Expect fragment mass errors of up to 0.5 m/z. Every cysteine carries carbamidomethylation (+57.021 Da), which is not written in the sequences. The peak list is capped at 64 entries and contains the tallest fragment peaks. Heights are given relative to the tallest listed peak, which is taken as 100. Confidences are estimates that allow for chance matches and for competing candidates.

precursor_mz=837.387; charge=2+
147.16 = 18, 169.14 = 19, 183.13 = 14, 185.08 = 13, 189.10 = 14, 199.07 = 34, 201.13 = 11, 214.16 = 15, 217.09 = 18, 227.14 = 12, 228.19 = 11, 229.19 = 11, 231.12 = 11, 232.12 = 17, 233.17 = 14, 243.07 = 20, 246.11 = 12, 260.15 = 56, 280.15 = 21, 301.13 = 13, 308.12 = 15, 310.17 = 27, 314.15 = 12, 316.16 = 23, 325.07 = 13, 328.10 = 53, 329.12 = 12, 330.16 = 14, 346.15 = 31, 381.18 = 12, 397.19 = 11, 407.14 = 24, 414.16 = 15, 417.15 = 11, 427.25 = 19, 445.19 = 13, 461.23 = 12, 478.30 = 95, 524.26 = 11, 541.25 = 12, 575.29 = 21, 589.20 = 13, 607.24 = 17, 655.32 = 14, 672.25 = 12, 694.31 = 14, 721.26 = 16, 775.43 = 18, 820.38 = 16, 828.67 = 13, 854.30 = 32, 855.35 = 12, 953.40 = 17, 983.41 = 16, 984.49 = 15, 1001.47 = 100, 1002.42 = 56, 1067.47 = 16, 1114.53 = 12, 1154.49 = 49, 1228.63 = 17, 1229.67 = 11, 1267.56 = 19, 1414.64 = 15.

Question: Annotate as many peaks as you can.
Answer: 147.16 (y1); 310.17 (y2); 381.18 (y3); 478.30 (y4); 694.31 (y6); 854.30 (y7); 953.40 (y8); 1154.49 (y10); 1267.56 (y11); 1414.64 (y12); 260.15 (b2); 407.14 (b3); 721.26 (b6); 820.38 (b7); 461.23 (y4-17); 589.20 (b5-18); 232.12 (a2); 607.24 (y5 or b5); 1067.47 (y9 or b9); 855.35 (y7+i)

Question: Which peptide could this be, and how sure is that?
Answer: VCFLSNVCSEPAYK (confidence 99%)

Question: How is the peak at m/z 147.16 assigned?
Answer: m/z 147.16: y1, the last residue (K), charge 1+.

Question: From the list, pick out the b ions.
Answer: b2, b3, b6 and b7.

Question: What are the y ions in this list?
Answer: y1, y2, y3, y4, y6, y7, y8, y10, y11 and y12.